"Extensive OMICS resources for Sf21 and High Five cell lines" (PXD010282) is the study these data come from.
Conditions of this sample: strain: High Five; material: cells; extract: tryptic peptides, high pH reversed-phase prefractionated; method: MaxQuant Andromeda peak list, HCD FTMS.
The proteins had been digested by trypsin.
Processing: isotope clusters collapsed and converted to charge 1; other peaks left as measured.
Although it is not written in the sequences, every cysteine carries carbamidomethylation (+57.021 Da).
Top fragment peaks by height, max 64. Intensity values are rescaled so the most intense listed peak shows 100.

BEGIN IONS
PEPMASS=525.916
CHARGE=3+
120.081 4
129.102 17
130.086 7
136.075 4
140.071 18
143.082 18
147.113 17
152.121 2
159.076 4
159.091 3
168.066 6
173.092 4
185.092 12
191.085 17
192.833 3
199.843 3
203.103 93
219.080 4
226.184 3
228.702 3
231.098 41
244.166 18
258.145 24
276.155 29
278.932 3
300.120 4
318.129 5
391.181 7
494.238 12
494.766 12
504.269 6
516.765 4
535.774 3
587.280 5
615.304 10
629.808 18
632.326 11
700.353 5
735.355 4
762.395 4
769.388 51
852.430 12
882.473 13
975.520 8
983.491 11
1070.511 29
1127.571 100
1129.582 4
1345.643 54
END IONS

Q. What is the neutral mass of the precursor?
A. M = (m/z − 1.00728) × 3 = 1574.726 Da.

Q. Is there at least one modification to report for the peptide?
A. No, none to report.

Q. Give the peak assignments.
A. 147.113 is y1, 276.155 is y2, 391.181 is y3, 504.269 is y4, 632.326 is y5, 769.388 is y6, 882.473 is y7, 535.774 is y9++, 1127.571 is y10, 629.808 is y11++, 1345.643 is y12, 231.098 is b2, 318.129 is b3, 129.102 is y1-H2O, 130.086 is y1-NH3, 258.145 is y2-H2O, 615.304 is y5-NH3, 300.120 is b3-H2O, 203.103 is a2, 191.085 is int(SM-CO), 219.080 is int(SM), 494.238 is int(HQLD)

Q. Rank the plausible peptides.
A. TESMGSTIHQLDEK (99%)

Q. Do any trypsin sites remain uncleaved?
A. None.

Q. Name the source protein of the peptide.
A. RUN and FYVE domain-containing protein 2 isoform X1 (LOC118269556, A0A9R0D562, Spodoptera frugiperda), residues 486 to 499; it is shared, with other genes numbering 2.

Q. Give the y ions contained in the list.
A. y1, y2, y3, y4, y5, y6, y7, y9, y10, y11 and y12.